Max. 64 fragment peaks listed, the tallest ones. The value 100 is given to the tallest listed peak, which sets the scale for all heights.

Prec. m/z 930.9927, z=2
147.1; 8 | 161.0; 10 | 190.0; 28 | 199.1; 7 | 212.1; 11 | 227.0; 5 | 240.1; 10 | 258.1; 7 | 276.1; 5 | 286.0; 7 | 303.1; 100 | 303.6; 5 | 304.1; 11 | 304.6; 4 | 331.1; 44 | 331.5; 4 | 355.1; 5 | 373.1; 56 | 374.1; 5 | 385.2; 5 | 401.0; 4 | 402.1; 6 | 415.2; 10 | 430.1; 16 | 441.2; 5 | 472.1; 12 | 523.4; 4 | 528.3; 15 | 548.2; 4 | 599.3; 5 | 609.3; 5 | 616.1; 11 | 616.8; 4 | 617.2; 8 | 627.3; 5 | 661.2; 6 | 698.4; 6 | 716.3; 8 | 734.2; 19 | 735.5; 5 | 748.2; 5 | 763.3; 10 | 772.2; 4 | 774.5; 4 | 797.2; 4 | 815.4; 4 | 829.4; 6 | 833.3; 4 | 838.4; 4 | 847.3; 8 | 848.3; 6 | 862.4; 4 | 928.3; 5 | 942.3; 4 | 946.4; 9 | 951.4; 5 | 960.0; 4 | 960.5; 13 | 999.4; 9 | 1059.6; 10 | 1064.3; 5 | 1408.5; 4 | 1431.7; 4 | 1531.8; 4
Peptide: [Carbamidomethyl]-C[Carbamidomethyl]LVGEFVSDVLLVPEK (confidence 70%)
Precursor neutral mass: 1859.971 Da
Matched peaks: 147.1 is y1, 276.1 is y2, 373.1 is y3, 472.1 is y4, 698.4 is y6, 999.4 is y9, 1431.7 is y13, 716.3 is y13 2+, 331.1 is b2, 430.1 is b3, 616.1 is b5, 763.3 is b6, 862.4 is b7, 1064.3 is b9, 258.1 is y2-H2O, 355.1 is y3-H2O, 190.0 is a1, 303.1 is a2, 402.1 is a3, 374.1 is y3 M+1

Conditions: Peptides were produced with trypsin as the protease. Frag. method: HCD. Fragment masses are of low resolution, good to about 0.5 m/z.